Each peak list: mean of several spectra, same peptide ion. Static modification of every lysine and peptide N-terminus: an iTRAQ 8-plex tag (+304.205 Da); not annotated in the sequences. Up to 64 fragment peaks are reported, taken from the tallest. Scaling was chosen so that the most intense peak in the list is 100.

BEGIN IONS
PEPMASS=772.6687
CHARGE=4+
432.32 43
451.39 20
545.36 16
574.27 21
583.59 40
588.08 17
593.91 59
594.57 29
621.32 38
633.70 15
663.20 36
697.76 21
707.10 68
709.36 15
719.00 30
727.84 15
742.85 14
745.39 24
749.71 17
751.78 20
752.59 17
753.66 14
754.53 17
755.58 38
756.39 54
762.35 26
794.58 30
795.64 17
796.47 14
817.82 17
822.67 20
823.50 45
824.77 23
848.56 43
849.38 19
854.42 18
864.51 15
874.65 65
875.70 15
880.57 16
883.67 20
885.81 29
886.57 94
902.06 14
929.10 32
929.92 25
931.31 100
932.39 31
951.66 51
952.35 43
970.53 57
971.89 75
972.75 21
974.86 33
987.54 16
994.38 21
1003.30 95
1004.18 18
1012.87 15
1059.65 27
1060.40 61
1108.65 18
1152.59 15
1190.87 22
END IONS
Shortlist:
1. IGVVLSGGQAPGGHNVISGLFDYLQER - 99%
Modified residues: only the fixed ones; Elemental formula: C131[13C]7H219N38[15N]O41; Calculated monoisotopic mass: 3086.6456 Da; Protein: Pyrophosphate--fructose 6-phosphate 1-phosphotransferase subunit beta 1 (PFP-BETA1, Q8W4M5); Position in protein: 98-124
Peak labels: 432.32 (y3); 545.36 (y4); 823.50 (y6); 970.53 (y7); 583.59 (y15(3+)); 951.66 (y17(2+)); 574.27 (b3); 931.31 (b17(2+)); 974.86 (b18(2+)); 1003.30 (b19(2+)); 1059.65 (b20(2+)); 1190.87 (b22(2+)); 874.65 (y15(2+) or b16(2+))

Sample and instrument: The sample is from Arabidopsis thaliana. Note that fragmentation was by CID. Fragment masses are of low resolution, good to about 0.5 m/z.